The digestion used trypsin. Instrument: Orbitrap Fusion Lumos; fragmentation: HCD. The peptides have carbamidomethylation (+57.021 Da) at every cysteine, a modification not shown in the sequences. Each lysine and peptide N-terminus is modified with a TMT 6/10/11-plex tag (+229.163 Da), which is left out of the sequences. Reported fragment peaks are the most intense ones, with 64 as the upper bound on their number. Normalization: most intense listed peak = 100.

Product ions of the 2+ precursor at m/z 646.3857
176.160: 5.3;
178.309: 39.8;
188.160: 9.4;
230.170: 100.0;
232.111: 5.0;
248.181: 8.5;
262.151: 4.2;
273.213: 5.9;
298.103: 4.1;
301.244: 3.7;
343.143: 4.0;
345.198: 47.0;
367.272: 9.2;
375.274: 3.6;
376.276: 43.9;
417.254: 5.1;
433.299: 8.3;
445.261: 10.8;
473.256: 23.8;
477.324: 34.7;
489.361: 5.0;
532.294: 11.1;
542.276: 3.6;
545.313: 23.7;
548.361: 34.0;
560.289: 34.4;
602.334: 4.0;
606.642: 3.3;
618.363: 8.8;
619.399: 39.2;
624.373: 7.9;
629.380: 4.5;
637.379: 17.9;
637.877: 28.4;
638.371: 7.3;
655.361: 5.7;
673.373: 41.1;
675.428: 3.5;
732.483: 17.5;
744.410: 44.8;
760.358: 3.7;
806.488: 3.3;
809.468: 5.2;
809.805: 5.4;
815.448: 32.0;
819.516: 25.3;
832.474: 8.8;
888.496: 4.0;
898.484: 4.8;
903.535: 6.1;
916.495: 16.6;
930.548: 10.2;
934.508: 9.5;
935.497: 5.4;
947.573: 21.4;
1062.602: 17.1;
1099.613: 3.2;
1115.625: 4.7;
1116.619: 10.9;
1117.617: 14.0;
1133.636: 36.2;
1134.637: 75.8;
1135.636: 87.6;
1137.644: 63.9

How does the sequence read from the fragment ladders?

Precursor record: m/z 646.3857 | charge 2+ | neutral mass 1290.757 Da.

In the y series, reading runs from the C-terminus and begins at water plus a proton (19.018):
y1 376.276: +357.258 = K(+229.16)
y2 477.324: +101.048 = T
y3 548.361: +71.037 = A
y4 619.399: +71.038 = A
y5 732.483: +113.084 = L/I
y6 819.516: +87.033 = S
y7 947.573: +128.057 = Q
Remainder from the last y ion to MH+: 344.19 = D with the terminal +229.16

Take a proton (1.007) as the start and read the b series from the N-terminus:
b1 345.198: +344.191 = D with the terminal +229.16
b2 473.256: +128.058 = Q
b3 560.289: +87.033 = S
b4 673.373: +113.084 = L/I
b5 744.410: +71.037 = A
b6 815.448: +71.038 = A
b7 916.495: +101.047 = T
Final b -> MH+ less water: 357.26 = K(+229.16)

The spectrum matches DQSLAATK, whose calculated mass is 1290.755 Da. The masses do not tell L from I, so that choice is not read from the ladders.

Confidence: very strong, 99%
Peak annotations:
| m/z | ion |
|---|---|
| 230.170 | intact tag |
| 345.198 | b(1) |
| 744.410 | b(5) |
| 376.276 | y(1) |
| 673.373 | b(4) |
| 619.399 | y(4) |
| 477.324 | y(2) |
| 560.289 | b(3) |
| 548.361 | y(3) |
| 815.448 | b(6) |
| 637.877 | precursor-17^2 |
| 819.516 | y(6) |
| 473.256 | b(2) |
| 947.573 | y(7) |
| 637.379 | precursor-18^2 |
| 732.483 | y(5) |
| 916.495 | b(7) |
| 532.294 | a(3) |
| 445.261 | a(2) |
| 930.548 | y(7)-17 |
| 655.361 | b(4)-18 |
| 898.484 | b(7)-18 |
| 888.496 | a(7) |
| 542.276 | b(3)-18 |